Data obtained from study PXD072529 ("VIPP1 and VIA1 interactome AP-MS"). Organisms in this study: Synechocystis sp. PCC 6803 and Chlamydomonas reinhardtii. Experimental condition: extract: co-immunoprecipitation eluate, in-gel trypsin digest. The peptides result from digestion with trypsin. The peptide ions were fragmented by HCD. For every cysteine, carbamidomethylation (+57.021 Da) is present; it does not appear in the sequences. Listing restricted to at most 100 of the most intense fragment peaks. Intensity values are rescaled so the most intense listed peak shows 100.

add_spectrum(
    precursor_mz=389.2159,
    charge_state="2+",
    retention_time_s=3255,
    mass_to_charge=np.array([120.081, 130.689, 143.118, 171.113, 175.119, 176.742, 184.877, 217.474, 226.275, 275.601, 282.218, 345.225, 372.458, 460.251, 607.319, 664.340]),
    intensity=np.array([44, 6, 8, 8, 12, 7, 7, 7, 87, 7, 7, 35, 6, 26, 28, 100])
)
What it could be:
1. LGFDAVR | secure, 99%
Modified residues: none; Molecular formula: C35H56N10O10; Precursor error: -1.1 ppm; Share of listed intensity explained: 66%; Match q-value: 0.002; Protein's organism: Chlamydomonas reinhardtii; Stretches of unproven order: A5-V6
Ion assignments: y(1) (175.119); y(3) (345.225); y(4) (460.251); y(5) (607.319); y(6) (664.340); b(2) (171.113); a(2) (143.118); imm F (120.081)